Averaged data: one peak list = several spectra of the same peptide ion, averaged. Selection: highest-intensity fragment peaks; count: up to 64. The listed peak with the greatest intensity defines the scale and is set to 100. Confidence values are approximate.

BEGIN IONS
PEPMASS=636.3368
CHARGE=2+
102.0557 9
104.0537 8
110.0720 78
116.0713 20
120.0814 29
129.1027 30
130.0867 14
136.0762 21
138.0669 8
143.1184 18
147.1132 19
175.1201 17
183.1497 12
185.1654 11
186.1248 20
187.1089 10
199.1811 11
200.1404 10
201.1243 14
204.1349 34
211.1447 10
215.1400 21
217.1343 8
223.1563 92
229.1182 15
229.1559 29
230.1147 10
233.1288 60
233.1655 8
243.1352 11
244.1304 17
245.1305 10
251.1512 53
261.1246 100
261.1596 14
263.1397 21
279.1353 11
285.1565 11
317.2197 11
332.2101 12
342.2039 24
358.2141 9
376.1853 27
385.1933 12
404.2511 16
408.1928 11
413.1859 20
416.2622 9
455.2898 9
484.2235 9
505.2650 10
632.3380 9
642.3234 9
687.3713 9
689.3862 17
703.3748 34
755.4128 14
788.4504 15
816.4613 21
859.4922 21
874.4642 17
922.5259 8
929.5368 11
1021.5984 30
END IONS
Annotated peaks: {"E immonium": 102.0557, "M immonium": 104.0537, "y1-H2O": 129.1027, "y1-NH3": 130.0867, "y1": 147.1132, "a4": 385.1933, "b4": 413.1859, "b5": 484.2235, "y6": 689.3862, "y7": 788.4504, "y8": 859.4922}
Ranking:
  Q[Gln->pyro-Glu]MAVAVTQAIEK 0.90
Modified residues: cyclisation to pyroglutamate on Q1
Monoisotopic mass: 1270.6591 Da
Matched intensity: 14%
From protein: ATP-dependent DNA helicase YoaA (yoaA, P76257)
Taxon: Escherichia coli
Stretches of unproven order: Q1-V4, T7-E11

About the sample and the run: Organism: Escherichia coli. The peptide ions were fragmented by HCD.